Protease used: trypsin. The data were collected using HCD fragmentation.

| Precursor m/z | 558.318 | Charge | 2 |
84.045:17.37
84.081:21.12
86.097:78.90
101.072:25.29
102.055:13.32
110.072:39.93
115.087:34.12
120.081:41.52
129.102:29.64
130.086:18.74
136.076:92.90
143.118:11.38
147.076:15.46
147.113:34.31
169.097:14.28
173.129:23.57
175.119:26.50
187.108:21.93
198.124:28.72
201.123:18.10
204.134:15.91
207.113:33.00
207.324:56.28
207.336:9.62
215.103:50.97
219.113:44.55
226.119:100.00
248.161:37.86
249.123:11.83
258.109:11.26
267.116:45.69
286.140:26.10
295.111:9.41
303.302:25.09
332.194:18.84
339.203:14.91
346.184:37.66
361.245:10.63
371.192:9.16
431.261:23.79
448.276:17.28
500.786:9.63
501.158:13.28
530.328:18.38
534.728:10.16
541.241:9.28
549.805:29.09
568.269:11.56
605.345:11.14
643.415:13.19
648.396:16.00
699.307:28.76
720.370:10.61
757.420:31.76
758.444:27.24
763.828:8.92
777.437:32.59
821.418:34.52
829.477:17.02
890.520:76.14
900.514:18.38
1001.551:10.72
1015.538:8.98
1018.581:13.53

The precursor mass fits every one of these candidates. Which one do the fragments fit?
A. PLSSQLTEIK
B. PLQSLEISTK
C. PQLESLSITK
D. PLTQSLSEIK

The answer is C. b and y ions with a match: 2 for A, 6 for B, 10 for C and 2 for D.

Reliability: 99%
Marked peaks: 84.045 = E-H2O immonium, 84.081 = K-NH3 immonium, 86.097 = L/I immonium, 101.072 = Q immonium, 102.055 = E immonium, 129.102 = y1-H2O, 130.086 = y1-NH3, 147.113 = y1, 198.124 = a2, 226.119 = b2, 248.161 = y2, 339.203 = b3, 361.245 = y3, 371.192 = int(QLE), 448.276 = y4, 500.786 = y9-H2O++, 549.805 = p-NH3++, 648.396 = y6, 777.437 = y7, 890.520 = y8, 1001.551 = y9-NH3, 1018.581 = y9